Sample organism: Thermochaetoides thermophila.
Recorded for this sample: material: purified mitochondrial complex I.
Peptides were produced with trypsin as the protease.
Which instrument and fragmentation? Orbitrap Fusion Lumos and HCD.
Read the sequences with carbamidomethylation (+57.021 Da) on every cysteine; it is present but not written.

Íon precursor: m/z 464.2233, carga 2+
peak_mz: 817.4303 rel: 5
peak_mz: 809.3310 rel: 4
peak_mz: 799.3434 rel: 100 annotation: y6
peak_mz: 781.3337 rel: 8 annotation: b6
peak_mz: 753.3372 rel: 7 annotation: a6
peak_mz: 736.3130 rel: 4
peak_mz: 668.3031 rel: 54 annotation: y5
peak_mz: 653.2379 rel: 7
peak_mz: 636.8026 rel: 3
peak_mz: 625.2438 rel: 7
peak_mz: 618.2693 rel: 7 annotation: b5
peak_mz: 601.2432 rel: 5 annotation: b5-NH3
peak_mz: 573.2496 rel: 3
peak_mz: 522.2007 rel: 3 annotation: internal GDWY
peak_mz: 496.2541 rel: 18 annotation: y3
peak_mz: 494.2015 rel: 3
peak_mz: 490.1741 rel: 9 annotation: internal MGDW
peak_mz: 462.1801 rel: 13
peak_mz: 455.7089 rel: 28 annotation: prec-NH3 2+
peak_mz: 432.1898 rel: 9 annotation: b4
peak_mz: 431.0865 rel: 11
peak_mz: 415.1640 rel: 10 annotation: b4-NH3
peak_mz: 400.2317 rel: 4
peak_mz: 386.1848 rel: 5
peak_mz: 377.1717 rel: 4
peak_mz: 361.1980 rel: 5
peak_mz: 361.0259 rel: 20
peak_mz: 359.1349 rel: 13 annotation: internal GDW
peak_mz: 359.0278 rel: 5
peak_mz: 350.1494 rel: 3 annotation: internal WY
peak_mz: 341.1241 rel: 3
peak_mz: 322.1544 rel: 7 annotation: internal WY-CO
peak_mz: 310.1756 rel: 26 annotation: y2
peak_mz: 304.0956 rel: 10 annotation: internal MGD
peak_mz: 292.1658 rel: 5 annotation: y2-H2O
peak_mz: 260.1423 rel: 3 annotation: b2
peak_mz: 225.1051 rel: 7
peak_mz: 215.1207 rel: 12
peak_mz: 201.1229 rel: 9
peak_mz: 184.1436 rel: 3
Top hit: KMGDWYK
Certainty: 0.99
Mods: none
Formula: C43H62N10O11S
Theoretical neutral mass: 926.4320 Da
Mass error: +0.0 ppm
Explained intensity: 70%
Bond coverage: 5 of 6
Protein: NADH dehydrogenase [ubiquinone] flavoprotein 1, mitochondrial (CTHT_0040970, G0SA46)
Taxon: Chaetomium thermophilum
Measured neutral mass: 926.432 Da